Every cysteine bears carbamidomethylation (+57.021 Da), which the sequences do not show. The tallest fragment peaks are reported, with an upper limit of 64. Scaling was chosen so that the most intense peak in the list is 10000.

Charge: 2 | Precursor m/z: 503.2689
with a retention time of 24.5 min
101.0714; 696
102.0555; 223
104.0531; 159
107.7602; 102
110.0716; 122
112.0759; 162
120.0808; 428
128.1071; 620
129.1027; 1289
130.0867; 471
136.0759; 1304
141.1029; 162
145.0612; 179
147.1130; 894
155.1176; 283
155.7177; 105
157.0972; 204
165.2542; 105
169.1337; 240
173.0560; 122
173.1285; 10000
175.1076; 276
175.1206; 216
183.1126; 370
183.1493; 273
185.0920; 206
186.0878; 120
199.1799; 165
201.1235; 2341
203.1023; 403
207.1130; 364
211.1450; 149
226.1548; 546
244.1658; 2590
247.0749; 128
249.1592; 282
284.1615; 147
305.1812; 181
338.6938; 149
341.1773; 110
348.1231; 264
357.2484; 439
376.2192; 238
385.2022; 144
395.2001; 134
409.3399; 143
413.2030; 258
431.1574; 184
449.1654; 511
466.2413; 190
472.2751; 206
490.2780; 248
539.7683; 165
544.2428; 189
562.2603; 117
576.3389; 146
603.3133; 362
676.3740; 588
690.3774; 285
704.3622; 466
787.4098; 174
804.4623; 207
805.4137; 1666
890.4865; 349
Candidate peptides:
1. TVTTMDLPK 99%
Modified residues: none
Formula: C43H76N10O15S
Calculated monoisotopic mass: 1004.5212 Da
Precursor error: +2.0 ppm
Matched intensity: 69%
Bond coverage: 7 of 8
From protein: Olfactomedin-4 (LOC106573648, A0A1S3MMF4)
Protein positions: 306-314
Measured neutral mass: 1004.523 Da
Peak assignments: 104.0531 [imm. M]; 129.1027 [y_1-H2O]; 130.0867 [y_1-NH3]; 147.1130 [y_1]; 173.1285 [a_2]; 175.1076 [int(TT-CO)]; 183.1126 [b_2-H2O]; 183.1493 [int(LP-CO)]; 185.0920 [int(TT-H2O)]; 201.1235 [b_2]; 203.1023 [int(TT)]; 211.1450 [int(LP)]; 226.1548 [y_2-H2O]; 244.1658 [y_2]; 247.0749 [int(MD)]; 284.1615 [b_3-H2O]; 348.1231 [int(TMD)]; 357.2484 [y_3]; 385.2022 [b_4-H2O]; 472.2751 [y_4]; 603.3133 [y_5]; 704.3622 [y_6]; 787.4098 [y_7-H2O]; 805.4137 [y_7]
Probably co-isolated: ISLNTVASAK (2+), giving 305.1812 [y_3]; 376.2192 [y_4]; 576.3389 [y_6]; 690.3774 [y_7]

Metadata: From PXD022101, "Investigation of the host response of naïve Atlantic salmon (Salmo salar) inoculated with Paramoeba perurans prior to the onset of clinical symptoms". Origin (species): Salmo salar. Experimental condition: material: blood serum. Protein cleavage by trypsin. The instrument was Q Exactive, and the fragmentation method was HCD.